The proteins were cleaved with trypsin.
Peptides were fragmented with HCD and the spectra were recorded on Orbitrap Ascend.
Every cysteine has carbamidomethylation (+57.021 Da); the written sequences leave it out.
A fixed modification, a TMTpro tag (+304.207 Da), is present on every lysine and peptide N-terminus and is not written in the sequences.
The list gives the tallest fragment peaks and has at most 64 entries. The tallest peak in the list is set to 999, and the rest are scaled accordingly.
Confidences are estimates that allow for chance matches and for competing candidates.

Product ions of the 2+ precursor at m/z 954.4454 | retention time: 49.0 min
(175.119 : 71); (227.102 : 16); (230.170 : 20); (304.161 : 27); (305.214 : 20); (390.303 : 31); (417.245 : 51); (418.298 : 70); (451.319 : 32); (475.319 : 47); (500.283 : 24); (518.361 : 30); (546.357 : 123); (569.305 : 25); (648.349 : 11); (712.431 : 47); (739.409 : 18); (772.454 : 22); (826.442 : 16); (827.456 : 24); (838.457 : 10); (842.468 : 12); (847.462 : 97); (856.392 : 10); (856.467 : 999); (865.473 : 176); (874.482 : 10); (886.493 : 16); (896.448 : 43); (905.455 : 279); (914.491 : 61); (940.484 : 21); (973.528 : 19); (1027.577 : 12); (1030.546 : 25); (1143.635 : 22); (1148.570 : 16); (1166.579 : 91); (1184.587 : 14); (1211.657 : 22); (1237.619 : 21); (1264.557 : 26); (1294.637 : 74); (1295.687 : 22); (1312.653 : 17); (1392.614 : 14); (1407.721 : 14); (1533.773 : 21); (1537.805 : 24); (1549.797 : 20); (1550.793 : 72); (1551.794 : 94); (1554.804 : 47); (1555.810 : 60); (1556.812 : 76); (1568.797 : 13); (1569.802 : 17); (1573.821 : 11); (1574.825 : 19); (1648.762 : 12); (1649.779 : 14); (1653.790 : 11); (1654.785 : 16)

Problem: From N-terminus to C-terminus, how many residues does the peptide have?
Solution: Number of residues: 14.

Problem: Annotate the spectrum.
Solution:
175.119 → y1+ +R
304.161 → y2+ +E
417.245 → y3+ +L
418.298 → b1+ +L
475.319 → b2+ +G
546.357 → b3+ +A
772.454 → b5+ +PE
886.493 → b6+ +N
973.528 → b7+ +S
1030.546 → b8+ +G
1143.635 → b9+ +I
500.283 → y4-H3PO4+
1264.557 → y11-H3PO4+
1392.614 → y13-H3PO4+
390.303 → a1+
518.361 → a3+
905.455 → precursor-H3PO4++
305.214 → cleaved tag

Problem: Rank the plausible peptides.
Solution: LGAPENSGIS(ph)T(ph)LER (prob. 99%)

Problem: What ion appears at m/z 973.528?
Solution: m/z 973.528, ion b7+, the first 7 residues (LGAPENS), charge 1+.

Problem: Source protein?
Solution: FERM, ARHGEF and pleckstrin domain-containing protein 1 (FARP1, Q9Y4F1), residues 14 to 27.